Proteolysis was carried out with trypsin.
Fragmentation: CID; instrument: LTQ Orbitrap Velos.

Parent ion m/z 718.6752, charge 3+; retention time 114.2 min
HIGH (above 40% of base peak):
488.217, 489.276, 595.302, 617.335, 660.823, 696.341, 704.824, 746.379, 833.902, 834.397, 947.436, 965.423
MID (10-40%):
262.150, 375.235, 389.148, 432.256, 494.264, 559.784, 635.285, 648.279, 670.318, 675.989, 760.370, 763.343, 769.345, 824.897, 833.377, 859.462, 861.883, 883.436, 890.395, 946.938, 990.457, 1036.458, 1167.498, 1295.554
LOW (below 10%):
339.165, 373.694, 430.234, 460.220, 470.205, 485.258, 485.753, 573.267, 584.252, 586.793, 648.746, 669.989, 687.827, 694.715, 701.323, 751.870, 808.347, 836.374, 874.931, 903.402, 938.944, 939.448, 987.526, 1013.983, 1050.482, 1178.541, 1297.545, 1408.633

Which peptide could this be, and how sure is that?
* GAMEVFQAMAMQLEQGGLSR, 0.99

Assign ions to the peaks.
262.150 is y2, 373.694 is y7++, 375.235 is y3, 389.148 is b4, 430.234 is y8++, 432.256 is y4, 460.220 is a5, 470.205 is b5-H2O, 485.258 is y9-H2O++, 485.753 is y9-NH3++, 488.217 is b5, 489.276 is y5, 494.264 is y9++, 559.784 is y10++, 586.793 is y11-NH3++, 595.302 is y11++, 617.335 is y6, 635.285 is b6, 660.823 is y12++, 675.989 is y18+++, 687.827 is y13-NH3++, 696.341 is y13++, 746.379 is y7, 760.370 is y14++, 763.343 is b7, 824.897 is y15-H2O++, 833.902 is y15++, 834.397 is y15++ M+1, 859.462 is y8, 874.931 is y16-NH3++, 883.436 is y16++, 939.448 is y17-NH3++, 965.423 is b9, 987.526 is y9, 1036.458 is b10, 1167.498 is b11, 1295.554 is b12, 1408.633 is b13